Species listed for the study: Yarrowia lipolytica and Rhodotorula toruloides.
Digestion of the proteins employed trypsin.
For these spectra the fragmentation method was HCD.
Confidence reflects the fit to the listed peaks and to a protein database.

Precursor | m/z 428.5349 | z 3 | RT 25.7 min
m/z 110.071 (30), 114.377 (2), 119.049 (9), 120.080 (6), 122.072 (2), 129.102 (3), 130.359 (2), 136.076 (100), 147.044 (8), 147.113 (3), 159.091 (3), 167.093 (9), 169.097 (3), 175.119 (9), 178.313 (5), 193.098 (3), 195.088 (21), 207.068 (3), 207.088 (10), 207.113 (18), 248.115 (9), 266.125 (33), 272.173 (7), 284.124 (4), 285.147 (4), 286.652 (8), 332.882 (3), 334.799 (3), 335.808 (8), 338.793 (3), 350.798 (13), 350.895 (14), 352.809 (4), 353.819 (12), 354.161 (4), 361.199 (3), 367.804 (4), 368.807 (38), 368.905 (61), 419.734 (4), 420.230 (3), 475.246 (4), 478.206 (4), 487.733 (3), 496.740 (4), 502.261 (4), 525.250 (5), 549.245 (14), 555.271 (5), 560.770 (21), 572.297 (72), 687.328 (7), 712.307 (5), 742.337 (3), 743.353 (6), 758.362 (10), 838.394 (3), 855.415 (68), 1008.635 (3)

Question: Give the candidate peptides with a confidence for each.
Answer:
#1 YAGHPADPNWR | near certain, 99%

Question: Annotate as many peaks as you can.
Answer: 110.07 = imm. H; 136.08 = imm. Y; 159.09 = imm. W; 167.09 = GH-CO internal; 169.10 = PA internal; 175.12 = y1+; 195.09 = GH internal; 207.11 = a2+; 266.13 = AGH internal; 284.12 = PAD internal; 286.65 = y4++; 361.20 = y2+; 475.25 = y3+; 487.73 = y8-H2O++; 496.74 = y8++; 525.25 = y9++; 555.27 = y4-NH3+; 560.77 = y10++; 572.30 = y4+; 687.33 = y5+; 712.31 = b7+; 758.36 = y6+; 838.39 = y7-NH3+; 855.42 = y7+